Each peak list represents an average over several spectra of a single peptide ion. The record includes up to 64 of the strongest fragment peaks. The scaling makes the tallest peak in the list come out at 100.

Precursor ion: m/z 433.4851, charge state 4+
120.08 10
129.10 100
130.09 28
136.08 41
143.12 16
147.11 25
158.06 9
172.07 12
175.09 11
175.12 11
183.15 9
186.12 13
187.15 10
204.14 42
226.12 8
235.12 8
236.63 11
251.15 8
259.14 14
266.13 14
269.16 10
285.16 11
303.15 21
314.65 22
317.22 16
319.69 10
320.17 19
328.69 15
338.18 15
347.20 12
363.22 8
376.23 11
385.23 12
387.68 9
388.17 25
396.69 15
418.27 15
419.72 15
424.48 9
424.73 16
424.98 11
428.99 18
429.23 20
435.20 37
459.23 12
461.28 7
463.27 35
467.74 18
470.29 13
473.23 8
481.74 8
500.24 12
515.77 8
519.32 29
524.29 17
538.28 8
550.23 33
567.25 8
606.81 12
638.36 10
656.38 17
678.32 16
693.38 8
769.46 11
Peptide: YRN(deam)DKNGIIHTTIGK
Probability: 85%
Alternative assignments: YRNDKN(deam)GIIHTTIGK [15%]
The peaks do not settle the modification site.
Monoisotopic mass: 1729.9111 Da | Matched intensity: 65% | Cleavages seen: 12 of 14 | Residues whose order the peaks leave open: Y1-R2, G7-I8
Matched peaks, assuming the first: 147.11 y1 | 204.14 y2 | 317.22 y3 | 418.27 y4 | 519.32 y5 | 656.38 y6 | 328.69 y6^2+ | 769.46 y7 | 385.23 y7^2+ | 470.29 y9^2+ | 320.17 b2 | 435.20 b3 | 550.23 b4 | 678.32 b5 | 396.69 b6^2+ | 481.74 b8^2+ | 538.28 b9^2+ | 606.81 b10^2+ | 129.10 y1-18 | 130.09 y1-17 | 186.12 y2-18 | 638.36 y6-18 | 319.69 y6-18^2+ | 376.23 y7-18^2+ | 461.28 y9-18^2+ | 303.15 b2-17 | 387.68 b6-18^2+ | 388.17 b6-17^2+ | 473.23 b8-17^2+ | 428.99 precursor-18^4+ | 429.23 precursor-17^4+ | 172.07 internal-NG | 251.15 internal-IH | 285.16 internal-NGI | 136.08 imm Y

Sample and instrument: This one is from Escherichia coli. How were the ions fragmented? By HCD.